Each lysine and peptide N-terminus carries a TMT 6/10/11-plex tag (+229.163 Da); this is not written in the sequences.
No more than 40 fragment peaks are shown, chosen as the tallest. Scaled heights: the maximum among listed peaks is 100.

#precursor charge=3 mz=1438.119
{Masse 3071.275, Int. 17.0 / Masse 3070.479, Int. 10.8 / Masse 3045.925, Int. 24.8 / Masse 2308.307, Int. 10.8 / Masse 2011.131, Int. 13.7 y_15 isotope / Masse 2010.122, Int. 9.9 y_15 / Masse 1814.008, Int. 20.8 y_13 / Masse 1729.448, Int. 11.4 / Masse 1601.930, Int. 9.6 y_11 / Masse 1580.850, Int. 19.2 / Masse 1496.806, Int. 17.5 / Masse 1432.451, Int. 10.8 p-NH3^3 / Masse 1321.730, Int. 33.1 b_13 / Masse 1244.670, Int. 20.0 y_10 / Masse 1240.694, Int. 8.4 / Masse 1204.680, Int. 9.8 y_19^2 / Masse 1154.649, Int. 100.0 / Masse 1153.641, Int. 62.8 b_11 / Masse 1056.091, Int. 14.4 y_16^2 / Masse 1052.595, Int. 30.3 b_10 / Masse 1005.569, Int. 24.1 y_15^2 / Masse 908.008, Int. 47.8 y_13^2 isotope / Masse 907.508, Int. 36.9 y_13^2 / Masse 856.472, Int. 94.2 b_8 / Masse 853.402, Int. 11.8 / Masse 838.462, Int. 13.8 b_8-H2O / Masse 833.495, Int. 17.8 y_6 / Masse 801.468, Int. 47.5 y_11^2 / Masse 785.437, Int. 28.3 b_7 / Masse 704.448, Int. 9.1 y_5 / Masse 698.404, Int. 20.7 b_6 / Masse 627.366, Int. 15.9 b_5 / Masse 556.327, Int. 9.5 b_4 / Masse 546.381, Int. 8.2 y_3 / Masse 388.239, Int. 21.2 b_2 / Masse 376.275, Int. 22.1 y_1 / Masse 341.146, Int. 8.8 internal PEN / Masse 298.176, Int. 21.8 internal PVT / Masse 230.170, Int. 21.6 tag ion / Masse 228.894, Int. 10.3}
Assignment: ASPAAASAPVTPAPENTAATPVTPVPDKPQADEGTAVK (confident)
Modified residues: only the fixed ones; Chemical formula: C181[13C]12H314N45[15N]3O62; Calculated monoisotopic mass: 4311.3207 Da; Explained intensity: 74%; Backbone bonds with an ion: 19 of 37; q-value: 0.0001; Protein: Biotin carboxyl carrier protein of acetyl-CoA carboxylase (accB, A0AB74IAP1); Protein positions: 35-72; Residues the ladder does not order: A1-S2, P3-A4, P9-V10, P12-A13, P14-A19, T20-V22, P24-V25, P26-D27, P29-D32, G34-T35, A36-V37

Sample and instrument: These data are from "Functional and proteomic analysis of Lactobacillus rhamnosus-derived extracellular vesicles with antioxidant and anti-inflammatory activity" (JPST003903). The sample was prepared from Lacticaseibacillus rhamnosus. Sample conditions: strain: BS-Pro-8 (KCTC 15876BP); material: bacterial vesicles (extracellular vesicles and cell-derived vesicles, pooled); method: TMT 6-plex, nano-LC C18, Orbitrap Exploris 480; tmt channels: extracellular vesicles and cell-derived vesicles. The digesting enzyme was trypsin. The data were collected using HCD fragmentation.